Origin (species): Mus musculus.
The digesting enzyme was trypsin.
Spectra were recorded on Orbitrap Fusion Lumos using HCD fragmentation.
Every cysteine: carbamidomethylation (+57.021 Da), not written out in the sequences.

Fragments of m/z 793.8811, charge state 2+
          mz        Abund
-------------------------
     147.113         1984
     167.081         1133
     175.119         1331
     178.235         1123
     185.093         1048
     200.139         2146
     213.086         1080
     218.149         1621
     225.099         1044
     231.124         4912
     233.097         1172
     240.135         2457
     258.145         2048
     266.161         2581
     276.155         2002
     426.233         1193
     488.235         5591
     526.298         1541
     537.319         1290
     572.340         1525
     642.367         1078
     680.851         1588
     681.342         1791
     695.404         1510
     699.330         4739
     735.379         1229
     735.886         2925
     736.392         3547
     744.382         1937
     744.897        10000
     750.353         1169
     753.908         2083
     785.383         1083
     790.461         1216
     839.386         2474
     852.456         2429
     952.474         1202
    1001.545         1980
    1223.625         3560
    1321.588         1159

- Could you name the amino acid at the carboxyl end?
  Lysine (K)

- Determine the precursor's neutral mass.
  1585.748 Da [(m/z − 1.00728) × 2].

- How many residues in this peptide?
  Peptide length = 14 residues.

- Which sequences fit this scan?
    KHSAILAS(ph)PNPDEK - 99%

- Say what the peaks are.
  {"precursor-H3PO4^2+": 744.90, "y4": 488.24, "y6": 699.33, "y12-H3PO4": 1223.63, "b2": 266.16, "y8-H3PO4": 839.39, "y2-H2O": 258.15, "y2": 276.16, "y1": 147.11, "b10-H3PO4": 1001.55, "y13-H3PO4^2+": 680.85, "b5": 537.32, "b8-H3PO4": 790.46, "y9-H3PO4": 952.47, "int. PD": 213.09, "int. PD-CO": 185.09, "int. HS": 225.10}